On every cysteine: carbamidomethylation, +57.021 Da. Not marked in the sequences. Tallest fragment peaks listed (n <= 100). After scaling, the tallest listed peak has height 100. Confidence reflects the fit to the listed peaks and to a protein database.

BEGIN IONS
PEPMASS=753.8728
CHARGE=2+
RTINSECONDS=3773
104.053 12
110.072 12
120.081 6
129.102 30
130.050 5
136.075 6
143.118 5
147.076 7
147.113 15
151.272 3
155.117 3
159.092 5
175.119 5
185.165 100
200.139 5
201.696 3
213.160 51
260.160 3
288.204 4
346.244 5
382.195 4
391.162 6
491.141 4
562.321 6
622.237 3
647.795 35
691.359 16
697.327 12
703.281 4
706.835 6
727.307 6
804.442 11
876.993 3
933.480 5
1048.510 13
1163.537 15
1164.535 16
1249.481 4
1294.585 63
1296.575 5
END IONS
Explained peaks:
147.11  y(1) +K
346.24  y(3) +AK
562.32  y(5) +SE
691.36  y(6) +E
804.44  y(7) +I
933.48  y(8) +E
1048.51  y(9) +D
1163.54  y(10) +D
1294.59  y(11) +M
647.80  y(11)^2+
697.33  y(12)^2+ +V
213.16  b(2) +LV
129.10  y(1)-H2O
185.17  a(2)
200.14  internal-AK
491.14  internal-MDDE
104.05  imm. M
1164.54  y(10) 13C
Assignment: LVMDDEIESEAKK 0.99
Modified residues: none
Molecular formula: C63H107N15O25S
Error: +1.8 ppm
Bonds covered: 10 of 12
Species: Homo sapiens
Measured neutral mass: 1505.731 Da
Order taken from the database: S9-E10, A11-K12

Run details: Sample source (organism): Homo sapiens. Recorded for this sample: material: peripheral blood mononuclear cell nuclear extract; treatment: none (nuclear proteome); extract: nuclear extract, FASP digest; method: label-free, SAX fractionation; fraction: SAX pH 5. MS/MS fragmentation: HCD.